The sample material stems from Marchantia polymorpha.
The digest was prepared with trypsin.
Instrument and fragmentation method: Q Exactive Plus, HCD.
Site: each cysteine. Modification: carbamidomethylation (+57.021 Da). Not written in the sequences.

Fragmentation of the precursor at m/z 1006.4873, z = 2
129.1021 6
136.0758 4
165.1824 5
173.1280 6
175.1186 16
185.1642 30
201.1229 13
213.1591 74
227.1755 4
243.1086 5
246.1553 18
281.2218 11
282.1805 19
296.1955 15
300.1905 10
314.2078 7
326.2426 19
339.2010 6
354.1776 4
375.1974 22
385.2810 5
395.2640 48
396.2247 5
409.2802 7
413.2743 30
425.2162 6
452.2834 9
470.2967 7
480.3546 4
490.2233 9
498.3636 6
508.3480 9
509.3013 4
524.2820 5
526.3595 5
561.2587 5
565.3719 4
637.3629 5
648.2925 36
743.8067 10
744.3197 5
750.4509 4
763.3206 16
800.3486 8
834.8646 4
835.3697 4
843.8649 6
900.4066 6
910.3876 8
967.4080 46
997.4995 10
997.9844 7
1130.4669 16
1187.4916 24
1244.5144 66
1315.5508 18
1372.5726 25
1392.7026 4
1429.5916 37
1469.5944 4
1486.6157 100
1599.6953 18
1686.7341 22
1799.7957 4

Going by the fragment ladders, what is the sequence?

The 2+ precursor at m/z 1006.4873 corresponds to a neutral mass of 2010.960 Da.

Reading the y ions from the C-terminus, with water plus a proton (19.018) as the start:
y1 175.1186: +156.1008 = R
y2 246.1553: +71.0367 = A
y3 375.1974: +129.0421 = E
y4 490.2233: +115.0259 = D
y5 561.2587: +71.0354 = A
y6 648.2925: +87.0338 = S
y7 763.3206: +115.0281 = D
y8 910.3876: +147.0670 = F
y9 967.4080: +57.0204 = G
y10 1130.4669: +163.0589 = Y
y11 1187.4916: +57.0247 = G
y12 1244.5144: +57.0228 = G
y13 1315.5508: +71.0364 = A
y14 1372.5726: +57.0218 = G
y15 1429.5916: +57.0190 = G
y16 1486.6157: +57.0241 = G
y17 1599.6953: +113.0796 = L/I
y18 1686.7341: +87.0388 = S
From the final y ion to the full peptide (MH+): 325.23 = a stretch of undetermined residues

b series, N-terminal end first, starting from the mass of a proton (1.007):
b2 213.1591: +212.1518 = a mass that would fit L/I + V
b3 326.2426: +113.0835 = L/I
b4 413.2743: +87.0317 = S
b5 526.3595: +113.0852 = L/I

Together the steps give [212.1518]LSLGGGAGGYGFDSADEAR, with each open stretch written as its mass. I and L are not distinguished.

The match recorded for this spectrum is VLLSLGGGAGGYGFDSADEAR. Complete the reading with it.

212.1518 Da is VL, whose residues add up to 212.152.
Whole peptide: calculated 2010.965 Da, measured 2010.960.

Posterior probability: 99%
Identified fragments: Y immonium at 136.0758, int LS-CO at 173.1280, y1 at 175.1186, a2 at 185.1642, int LS at 201.1229, b2 at 213.1591, int LL at 227.1755, int GGGA at 243.1086, y2 at 246.1553, int LLS-H2O at 296.1955, int LLS at 314.2078, b3 at 326.2426, y3 at 375.1974, a4 at 385.2810, b4-H2O at 395.2640, b4 at 413.2743, y4 at 490.2233, a5 at 498.3636, b5-H2O at 508.3480, b5 at 526.3595, y5 at 561.2587, b6-H2O at 565.3719, y6 at 648.2925, y16++ at 743.8067, b9-H2O at 750.4509, y7 at 763.3206, y17++ at 800.3486, y18-H2O++ at 834.8646, y18-H2O++ isotope at 835.3697, y18++ at 843.8649, y19++ at 900.4066, y8 at 910.3876, y9 at 967.4080, y10 at 1130.4669, y11 at 1187.4916, y12 at 1244.5144, y13 at 1315.5508, y14 at 1372.5726, y15 at 1429.5916, y16-NH3 at 1469.5944, y16 at 1486.6157, y17 at 1599.6953, y18 at 1686.7341